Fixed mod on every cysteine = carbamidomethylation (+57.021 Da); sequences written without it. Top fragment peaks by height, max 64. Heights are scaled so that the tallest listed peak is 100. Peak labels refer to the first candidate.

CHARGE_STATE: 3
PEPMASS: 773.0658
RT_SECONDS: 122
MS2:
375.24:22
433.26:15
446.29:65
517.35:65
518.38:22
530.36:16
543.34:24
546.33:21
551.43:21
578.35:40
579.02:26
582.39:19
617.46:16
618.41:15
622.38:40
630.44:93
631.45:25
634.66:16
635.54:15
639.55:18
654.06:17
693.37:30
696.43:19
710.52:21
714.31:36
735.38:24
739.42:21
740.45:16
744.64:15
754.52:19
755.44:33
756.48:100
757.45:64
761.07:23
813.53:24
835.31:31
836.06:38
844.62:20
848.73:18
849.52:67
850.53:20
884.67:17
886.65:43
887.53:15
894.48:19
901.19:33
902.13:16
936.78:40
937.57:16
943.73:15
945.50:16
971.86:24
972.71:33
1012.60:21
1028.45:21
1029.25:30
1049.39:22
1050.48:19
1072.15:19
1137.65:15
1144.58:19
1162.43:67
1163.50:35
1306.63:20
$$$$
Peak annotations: y3 +ISR (375.24), y4 +A (446.29), y5 +A (517.35), y6 +L (630.44), y9 +DSL (945.50), y11^2 +PL (578.35), y17^2 (886.65), b4 (433.26), b5 +L (546.33), b10 (1049.39), b11 +L (1162.43), b14^2 +PLD (744.64), b16^2 +SL (844.62), b17^2 +L (901.19), b18^2 +A (936.78), b20^2 +AI (1028.45), b21^2 +S (1072.15), y8-NH3 (813.53), b11-H2O (1144.58), b14-H2O^2 (735.38), y5+i (518.38), y6+i (631.45), b11+i (1163.50)
Possible peptides: {"AFDVLSDDDALPLDSLLAAISR": 0.90}
Modifications: none; Molecular formula: C102H165N25O36; Calculated monoisotopic mass: 2316.1849 Da; Matched intensity: 42%; Bonds covered: 12 of 21; Measured neutral mass: 2316.176 Da; Residues the ladder does not order: A1-V4, S6-A10, P12-L13, S15-L16

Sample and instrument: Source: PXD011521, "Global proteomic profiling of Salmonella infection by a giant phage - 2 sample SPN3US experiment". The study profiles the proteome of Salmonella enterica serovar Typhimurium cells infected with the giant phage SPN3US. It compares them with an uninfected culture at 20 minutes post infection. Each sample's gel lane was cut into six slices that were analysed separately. The proteins were cleaved with trypsin. Instrument for these spectra: LTQ Orbitrap Velos. Fragment m/z values are accurate only to about 0.5.